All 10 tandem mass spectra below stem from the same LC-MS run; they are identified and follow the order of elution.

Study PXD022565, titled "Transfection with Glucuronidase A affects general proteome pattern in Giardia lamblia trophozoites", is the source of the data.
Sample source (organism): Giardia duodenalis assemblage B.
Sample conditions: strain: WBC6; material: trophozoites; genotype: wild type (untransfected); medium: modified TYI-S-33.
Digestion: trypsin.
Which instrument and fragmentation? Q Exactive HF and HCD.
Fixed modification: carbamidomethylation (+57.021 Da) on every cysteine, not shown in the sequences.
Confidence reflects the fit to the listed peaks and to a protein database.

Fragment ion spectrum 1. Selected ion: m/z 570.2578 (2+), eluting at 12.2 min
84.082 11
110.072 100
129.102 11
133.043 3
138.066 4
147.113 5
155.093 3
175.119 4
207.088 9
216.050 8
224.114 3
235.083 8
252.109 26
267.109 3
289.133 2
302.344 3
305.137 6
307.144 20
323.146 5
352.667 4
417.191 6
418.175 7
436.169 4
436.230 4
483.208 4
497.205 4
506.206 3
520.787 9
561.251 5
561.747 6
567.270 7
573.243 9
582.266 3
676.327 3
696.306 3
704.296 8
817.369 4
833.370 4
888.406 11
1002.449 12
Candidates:
1. HNALMHECK [99%]
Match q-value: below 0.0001
Precursor neutral mass: 1138.501 Da
Fragment ions:
immonium H 110.072
b2 252.109
y2 307.144
y8 1002.449
y1-H2O 129.102
y7 888.406
immonium K-NH3 84.082
y4 573.243
b2-NH3 235.083
b5 567.270
y3-H2O 418.175
parent-NH3 2+ 561.747
b3-H2O 305.137
b7 2+ 417.191
b3 323.146
y1 147.113
parent-H2O 2+ 561.251
b4 436.230
y6 817.369
b8 2+ 497.205
b7 833.370
b6 2+ 352.667
int HE 267.109
a2 224.114
immonium C(cam) 133.043
y2-H2O 289.133

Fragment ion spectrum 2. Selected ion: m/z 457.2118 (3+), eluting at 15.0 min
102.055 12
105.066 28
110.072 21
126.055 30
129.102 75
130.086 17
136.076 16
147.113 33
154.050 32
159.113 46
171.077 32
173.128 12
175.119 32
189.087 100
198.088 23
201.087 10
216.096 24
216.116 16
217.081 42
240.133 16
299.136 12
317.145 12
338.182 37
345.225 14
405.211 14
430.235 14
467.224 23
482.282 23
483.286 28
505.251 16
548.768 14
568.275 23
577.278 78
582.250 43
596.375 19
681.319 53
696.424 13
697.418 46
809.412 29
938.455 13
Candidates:
1. SEGSAEKVDEYR [99%]
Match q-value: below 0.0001
Precursor neutral mass: 1368.614 Da
Fragment ions:
a2 189.087
y10 2+ 577.278
y5 681.319
y4 582.250
b2 217.081
y2 338.182
y1 175.119
y6 809.412
int GSA 216.096
int GSA-H2O 198.088
y3 467.224
y10-H2O 2+ 568.275
immonium Y 136.076
y8 2+ 505.251
y9 2+ 548.768
y6 2+ 405.211
y7 938.455
immonium E 102.055
int AE 201.087

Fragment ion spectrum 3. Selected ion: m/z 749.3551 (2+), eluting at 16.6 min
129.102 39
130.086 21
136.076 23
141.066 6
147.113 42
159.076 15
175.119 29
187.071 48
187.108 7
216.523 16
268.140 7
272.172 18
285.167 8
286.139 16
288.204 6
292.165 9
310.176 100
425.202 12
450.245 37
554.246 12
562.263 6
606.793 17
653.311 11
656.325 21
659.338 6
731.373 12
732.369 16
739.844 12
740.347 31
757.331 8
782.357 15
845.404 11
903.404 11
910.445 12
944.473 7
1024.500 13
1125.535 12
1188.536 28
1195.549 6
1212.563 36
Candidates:
1. GEVSTNKEVEDYK [99%]
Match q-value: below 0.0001
Precursor neutral mass: 1496.696 Da
Fragment ions:
y2 310.176
b2 187.071
y1 147.113
y1-H2O 129.102
y10 1212.563
parent-H2O 2+ 740.347
b11 1188.536
immonium Y 136.076
y11 2+ 656.325
y1-NH3 130.086
y10 2+ 606.793
b3 286.139
a2 159.076
y6 782.357
y8 1024.500
y9 1125.535
y3 425.202
y4 554.246
y7 910.445
y5 653.311
b8 845.404
y2-H2O 292.165
b9 944.473
int VS 187.108
y10-NH3 1195.549

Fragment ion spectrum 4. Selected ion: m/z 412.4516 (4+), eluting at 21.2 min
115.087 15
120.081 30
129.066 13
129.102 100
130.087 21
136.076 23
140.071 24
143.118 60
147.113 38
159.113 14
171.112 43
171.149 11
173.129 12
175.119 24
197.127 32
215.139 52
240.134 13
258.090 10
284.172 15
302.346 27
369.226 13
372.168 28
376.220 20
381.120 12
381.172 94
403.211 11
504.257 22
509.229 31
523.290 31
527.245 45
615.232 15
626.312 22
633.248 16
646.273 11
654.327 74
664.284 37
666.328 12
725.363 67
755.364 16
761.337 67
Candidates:
1. ETEKGVEIPCGYHK [90%]
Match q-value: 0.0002
Precursor neutral mass: 1645.777 Da
Fragment ions:
y1-H2O 129.102
y6 2+ 381.172
y6 761.337
b5-H2O 527.245
y1 147.113
y5 664.284
immonium Y 136.076
y4 504.257
b6-H2O 626.312
y1-NH3 130.087
y2 284.172
int PCGYH 615.232
int CGY 381.120

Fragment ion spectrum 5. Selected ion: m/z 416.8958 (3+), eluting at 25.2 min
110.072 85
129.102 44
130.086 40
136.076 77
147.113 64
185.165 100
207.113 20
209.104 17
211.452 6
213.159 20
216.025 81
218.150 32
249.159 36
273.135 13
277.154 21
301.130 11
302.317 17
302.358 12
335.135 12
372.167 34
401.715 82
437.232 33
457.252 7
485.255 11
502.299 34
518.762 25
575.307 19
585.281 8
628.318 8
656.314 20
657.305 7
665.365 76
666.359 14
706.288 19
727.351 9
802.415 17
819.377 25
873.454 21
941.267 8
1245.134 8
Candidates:
1. VLYAHYGNLAK [99%]
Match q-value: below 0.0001
Precursor neutral mass: 1247.666 Da
Fragment ions:
a2 185.165
immonium H 110.072
y7 2+ 401.715
immonium Y 136.076
y6 665.365
y1 147.113
y1-H2O 129.102
y1-NH3 130.086
int LY-CO 249.159
y5 502.299
int YAH 372.167
y8 2+ 437.232
y2 218.150
y9 2+ 518.762
y8 873.454
int LY 277.154
b2 213.159
y10 2+ 575.307
int AH 209.104
y7 802.415
int HY-CO 273.135
int YGN 335.135
int HY 301.130

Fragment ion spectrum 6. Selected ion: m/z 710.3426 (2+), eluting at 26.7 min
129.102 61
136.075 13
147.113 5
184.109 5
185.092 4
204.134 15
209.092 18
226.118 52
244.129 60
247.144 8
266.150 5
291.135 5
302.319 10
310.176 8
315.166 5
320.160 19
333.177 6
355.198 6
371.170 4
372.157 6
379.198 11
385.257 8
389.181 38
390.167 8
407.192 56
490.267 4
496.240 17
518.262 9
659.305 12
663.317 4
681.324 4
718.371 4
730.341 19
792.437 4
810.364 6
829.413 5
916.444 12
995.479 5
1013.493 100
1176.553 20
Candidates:
1. DKYPSVAYYEGK [95%]
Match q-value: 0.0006
Precursor neutral mass: 1418.671 Da
Fragment ions:
y9 1013.493
y1-H2O 129.102
b2 244.129
b3 407.192
b2-H2O 226.118
b3-H2O 389.181
y10 1176.553
y6 730.341
y4 496.240
y2 204.134
immonium Y 136.075
y5 659.305
y8 916.444
a3 379.198
int PSVAY 518.262
b3-NH3 390.167
y3 333.177
int PSVA 355.198
y9-H2O 995.479
y1 147.113
y7 829.413
y3-H2O 315.166
int PSVAYY 681.324
int PS 185.092

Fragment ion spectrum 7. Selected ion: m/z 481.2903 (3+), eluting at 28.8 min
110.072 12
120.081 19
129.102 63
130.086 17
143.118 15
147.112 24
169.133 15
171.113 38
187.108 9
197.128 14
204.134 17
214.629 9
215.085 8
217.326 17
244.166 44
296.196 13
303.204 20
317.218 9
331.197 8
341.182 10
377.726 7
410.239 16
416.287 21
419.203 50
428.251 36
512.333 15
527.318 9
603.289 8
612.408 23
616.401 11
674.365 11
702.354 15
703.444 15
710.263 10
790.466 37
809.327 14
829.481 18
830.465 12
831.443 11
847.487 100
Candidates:
1. RFDPSVKPVVLGK [99%]
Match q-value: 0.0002
Precursor neutral mass: 1440.849 Da
Fragment ions:
y1-H2O 129.102
b3 419.203
y1 147.112
y6 612.408
y4 416.287
immonium F 120.081
y1-NH3 130.086
y2 204.134
b6 702.354
y10 2+ 512.333
int PVV 296.196
a6 674.365
y2-NH3 187.108
y3 317.218
b5 603.289

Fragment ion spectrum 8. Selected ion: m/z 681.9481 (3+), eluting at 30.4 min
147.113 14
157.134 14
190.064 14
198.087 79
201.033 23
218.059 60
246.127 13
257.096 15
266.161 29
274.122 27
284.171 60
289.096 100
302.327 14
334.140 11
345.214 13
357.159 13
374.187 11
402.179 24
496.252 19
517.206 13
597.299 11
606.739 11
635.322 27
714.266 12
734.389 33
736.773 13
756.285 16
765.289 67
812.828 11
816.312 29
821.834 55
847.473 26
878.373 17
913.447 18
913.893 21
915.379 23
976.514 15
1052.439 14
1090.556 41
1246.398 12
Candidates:
1. GCALLGMECHVCCPDHK [99%]
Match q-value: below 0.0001
Precursor neutral mass: 2042.822 Da
Fragment ions:
b3 289.096
y12 2+ 765.289
b2 218.059
y2 284.171
y13 2+ 821.834
y6 816.312
y2-H2O 266.161
b4 402.179
y7 915.379
y15 2+ 913.893
y4 496.252
y14 2+ 878.373
y12-H2O 2+ 756.285
y1 147.113
a2 190.064
y8 1052.439
y11 2+ 736.773
y13-H2O 2+ 812.828
y9 2+ 606.739
a4 374.187
Probably co-isolated: LCNELVNTCIK, 2+, precursor 682.34. Ions: b2 274.122, b4 517.206, y5 635.322, y6 734.389, y7 847.473, y8 976.514, y9 1090.556

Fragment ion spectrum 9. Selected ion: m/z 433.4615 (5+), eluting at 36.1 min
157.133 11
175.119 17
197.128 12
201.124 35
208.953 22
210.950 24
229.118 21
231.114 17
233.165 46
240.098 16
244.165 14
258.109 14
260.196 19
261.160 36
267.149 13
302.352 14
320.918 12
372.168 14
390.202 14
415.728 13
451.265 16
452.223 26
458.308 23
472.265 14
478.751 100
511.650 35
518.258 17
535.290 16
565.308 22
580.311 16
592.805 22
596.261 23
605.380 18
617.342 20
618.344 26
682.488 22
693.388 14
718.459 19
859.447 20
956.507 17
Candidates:
1. FLEQIPTCVHKKPVIILK [90%]
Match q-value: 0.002
Precursor neutral mass: 2162.271 Da
Fragment ions:
a2 233.165
b2 261.160
y13 3+ 511.650
y6 682.488
y2 260.196
b4 518.258
b3 390.202

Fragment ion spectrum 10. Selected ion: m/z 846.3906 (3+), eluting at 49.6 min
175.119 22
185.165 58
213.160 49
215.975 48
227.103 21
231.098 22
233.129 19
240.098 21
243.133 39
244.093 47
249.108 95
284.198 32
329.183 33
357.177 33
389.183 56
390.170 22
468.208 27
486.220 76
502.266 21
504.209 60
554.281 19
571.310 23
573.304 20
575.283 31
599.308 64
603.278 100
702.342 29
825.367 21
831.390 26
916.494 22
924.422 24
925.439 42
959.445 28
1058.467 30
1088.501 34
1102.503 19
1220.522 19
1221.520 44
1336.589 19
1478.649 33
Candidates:
1. AGDIEIPEYNVPYQLAEEQETE [90%]
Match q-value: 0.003
Precursor neutral mass: 2536.150 Da
Fragment ions:
int PEYNV 603.278
y2 249.108
b5 486.220
b6 599.308
int PEYN 504.209
int PYQ 389.183
b3 244.093
y10-H2O 1221.520
b4 357.177
a4 329.183
y9-H2O 1058.467
int PYQLAE 702.342
b5-H2O 468.208
a6 571.310
y2-H2O 231.098
int PYQL 502.266
int PYQLA 573.304
y11 1336.589
b10 1102.503